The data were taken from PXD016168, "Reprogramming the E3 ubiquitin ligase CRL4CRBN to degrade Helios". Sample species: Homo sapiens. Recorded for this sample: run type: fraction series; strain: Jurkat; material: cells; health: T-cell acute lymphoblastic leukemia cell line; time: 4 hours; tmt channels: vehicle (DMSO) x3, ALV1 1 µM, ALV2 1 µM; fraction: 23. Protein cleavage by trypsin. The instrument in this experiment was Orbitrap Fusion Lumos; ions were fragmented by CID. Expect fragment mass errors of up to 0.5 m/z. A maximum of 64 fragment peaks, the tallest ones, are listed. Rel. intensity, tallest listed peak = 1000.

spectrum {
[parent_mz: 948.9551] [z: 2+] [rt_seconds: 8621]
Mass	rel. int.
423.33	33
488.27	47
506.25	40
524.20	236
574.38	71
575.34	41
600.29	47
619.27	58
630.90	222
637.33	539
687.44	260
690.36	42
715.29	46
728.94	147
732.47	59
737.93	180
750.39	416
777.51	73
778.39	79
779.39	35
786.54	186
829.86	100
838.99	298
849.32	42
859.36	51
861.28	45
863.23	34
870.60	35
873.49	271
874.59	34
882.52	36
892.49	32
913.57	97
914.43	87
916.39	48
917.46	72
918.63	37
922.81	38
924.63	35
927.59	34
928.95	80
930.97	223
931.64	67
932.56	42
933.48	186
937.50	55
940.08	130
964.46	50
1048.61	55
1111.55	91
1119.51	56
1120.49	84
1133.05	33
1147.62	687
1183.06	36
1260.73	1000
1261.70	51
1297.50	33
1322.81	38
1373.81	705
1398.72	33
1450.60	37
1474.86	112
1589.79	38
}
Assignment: [+229.1629]-QNQDAFDVIITDSSD 0.99
Modifications: a TMT 6/10/11-plex tag on the N-terminus
Precursor mass error: +0.3 ppm
Matched intensity: 62%
Bonds covered: 10 of 14
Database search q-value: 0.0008
Residues the ladder does not order: Q1-Q3, S13-D15
Identified fragments: y4 at 423.33; y5 at 524.20; y6 at 637.33; y7 at 750.39; y9 at 964.46; y10 at 1111.55; b3 at 600.29; b4 at 715.29; b5 at 786.54; b6 at 933.48; b7 at 1048.61; b8 at 1147.62; b9 at 1260.73; b10 at 1373.81; b11 at 1474.86; b12 at 1589.79; y5-H2O at 506.25; y6-H2O at 619.27; y7-H2O at 732.47; b6-NH3 at 916.39; a4 at 687.44; precursor-H2O++ at 940.08; b9 13C at 1261.70